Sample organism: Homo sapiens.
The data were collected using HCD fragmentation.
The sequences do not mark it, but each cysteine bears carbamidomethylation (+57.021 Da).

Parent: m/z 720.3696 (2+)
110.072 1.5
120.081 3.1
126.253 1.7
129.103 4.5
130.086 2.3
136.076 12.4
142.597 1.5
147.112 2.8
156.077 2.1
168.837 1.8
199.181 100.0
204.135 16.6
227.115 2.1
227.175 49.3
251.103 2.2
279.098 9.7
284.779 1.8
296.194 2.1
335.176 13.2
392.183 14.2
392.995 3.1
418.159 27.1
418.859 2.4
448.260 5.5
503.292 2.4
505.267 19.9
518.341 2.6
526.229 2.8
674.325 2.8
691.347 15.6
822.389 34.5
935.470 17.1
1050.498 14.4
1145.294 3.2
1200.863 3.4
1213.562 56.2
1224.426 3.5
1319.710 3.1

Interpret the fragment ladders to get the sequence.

In neutral form, the 2+ precursor at m/z 720.3696 has a mass of 1438.725 Da.

y ions read from the C-terminal end; the starting point is water plus a proton (19.018):
y1 147.112: +128.094 = K
y2 204.135: +57.023 = G
y3 335.176: +131.041 = M
y4 448.260: +113.084 = L/I
y6 691.347: +243.087 = perhaps D + Q, or E + N, or G + W (order unknown)
y7 822.389: +131.042 = M
y8 935.470: +113.081 = L/I
y9 1050.498: +115.028 = D
y10 1213.562: +163.064 = Y
From the final y ion to the full peptide (MH+): 226.17 = possibly L/I + L/I

Starting from a proton (1.007), the b series reads from the N-terminus:
b2 227.175: +226.168 = possibly L/I + L/I
b4 505.267: +278.092 = perhaps D + Y, or F + M, or M + M(+15.99) (order unknown)

Result: <226.168>YDLM<243.087>LMGK, incomplete where a mass is shown. Any L could be I.

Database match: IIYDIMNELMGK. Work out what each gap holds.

II weighs 226.168, for the gap of 226.168.
NE weighs 243.086, for the gap of 243.087.
Its calculated mass is 1438.720 Da, and the precursor gives 1438.725.

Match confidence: 99%
Matched peaks:
- 199.181: a2
- 1213.562: y10
- 227.175: b2
- 822.389: y7
- 505.267: b4
- 935.470: y8
- 204.135: y2
- 691.347: y6
- 1050.498: y9
- 392.183: IYD internal
- 335.176: y3
- 136.076: immonium Y
- 279.098: YD internal
- 448.260: y4
- 129.103: y1-H2O
- 674.325: y6-NH3
- 147.112: y1
- 130.086: y1-NH3
- 251.103: YD-CO internal